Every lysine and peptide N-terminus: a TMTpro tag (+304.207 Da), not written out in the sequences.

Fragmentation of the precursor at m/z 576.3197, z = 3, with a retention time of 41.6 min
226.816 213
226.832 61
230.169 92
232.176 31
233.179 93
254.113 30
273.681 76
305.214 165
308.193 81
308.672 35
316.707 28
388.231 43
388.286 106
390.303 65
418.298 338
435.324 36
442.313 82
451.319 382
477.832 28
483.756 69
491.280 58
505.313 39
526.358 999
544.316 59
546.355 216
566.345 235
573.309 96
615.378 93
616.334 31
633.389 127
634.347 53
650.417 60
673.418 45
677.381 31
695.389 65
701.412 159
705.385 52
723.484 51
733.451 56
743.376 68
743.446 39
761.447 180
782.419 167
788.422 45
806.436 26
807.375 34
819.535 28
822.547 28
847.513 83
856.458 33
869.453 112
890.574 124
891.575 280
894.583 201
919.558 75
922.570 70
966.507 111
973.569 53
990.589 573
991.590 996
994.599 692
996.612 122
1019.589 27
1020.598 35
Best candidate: IQSQPSSEDK
Certainty: 99%
Formula: C61[13C]14H125N15[15N]4O26; Calculated monoisotopic mass: 1725.9394 Da; Precursor mass error: -1.2 ppm; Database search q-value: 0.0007; Protein match: Pkn protein (pkn, Q6MIK7); Protein positions: 324-333; Measured neutral mass: 1725.937 Da
Identified fragments: 305.214: cleaved tag, 390.303: a1, 418.298: b1, 451.319: y1, 483.756: y6^2, 546.355: b2, 566.345: y2, 615.378: b3-H2O, 633.389: b3, 677.381: y3-H2O, 695.389: y3, 733.451: a4, 761.447: b4, 782.419: y4, 869.453: y5, 966.507: y6

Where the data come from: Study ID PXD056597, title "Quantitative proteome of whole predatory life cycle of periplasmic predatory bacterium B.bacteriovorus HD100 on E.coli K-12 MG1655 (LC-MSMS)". The sample was sourced from Bdellovibrio bacteriovorus HD100. Experimental condition: strain: HD100 and K-12 MG1655; material: cell pellet; genotype: wild type; medium: Ca/HEPES buffer. Digestion protease: trypsin. Instrument | Orbitrap Fusion Lumos.